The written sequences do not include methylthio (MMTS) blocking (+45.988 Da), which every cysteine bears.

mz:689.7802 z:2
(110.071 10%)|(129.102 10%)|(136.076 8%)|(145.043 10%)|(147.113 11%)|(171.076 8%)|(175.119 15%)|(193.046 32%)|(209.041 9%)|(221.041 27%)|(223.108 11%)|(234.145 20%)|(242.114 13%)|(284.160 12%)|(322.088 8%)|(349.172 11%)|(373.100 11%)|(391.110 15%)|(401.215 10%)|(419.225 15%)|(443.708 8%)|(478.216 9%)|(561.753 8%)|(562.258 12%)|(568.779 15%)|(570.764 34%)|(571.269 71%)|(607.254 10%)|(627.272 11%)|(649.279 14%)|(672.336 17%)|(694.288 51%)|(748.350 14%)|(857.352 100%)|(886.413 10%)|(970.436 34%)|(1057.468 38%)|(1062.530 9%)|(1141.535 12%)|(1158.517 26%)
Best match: ACTSLYSEEDSK - firm
Mods: only the fixed ones
Chemical formula: C55H87N13O24S2
Monoisotopic mass: 1377.5428 Da
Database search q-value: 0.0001
Residues whose order the peaks leave open: A1-C2
Assignments: {"y1-H2O": 129.10, "Imm-Y": 136.08, "y1": 147.11, "a2": 193.05, "b2": 221.04, "y2": 234.15, "b3": 322.09, "y3": 349.17, "b4-H2O": 391.11, "y4": 478.22, "y5": 607.25, "y6": 694.29, "y7": 857.35, "y8": 970.44, "y9": 1057.47, "y10": 1158.52}

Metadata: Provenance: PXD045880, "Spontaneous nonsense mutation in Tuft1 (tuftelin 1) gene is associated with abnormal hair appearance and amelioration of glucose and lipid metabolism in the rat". Organism of origin: Rattus norvegicus. Recorded for this sample: strain: BXH6 recombinant inbred; material: liver; genotype: Tuft1 nonsense mutant. Peptides were generated by digestion with trypsin. Fragmentation was carried out by HCD, with Orbitrap Exploris 480 as the instrument.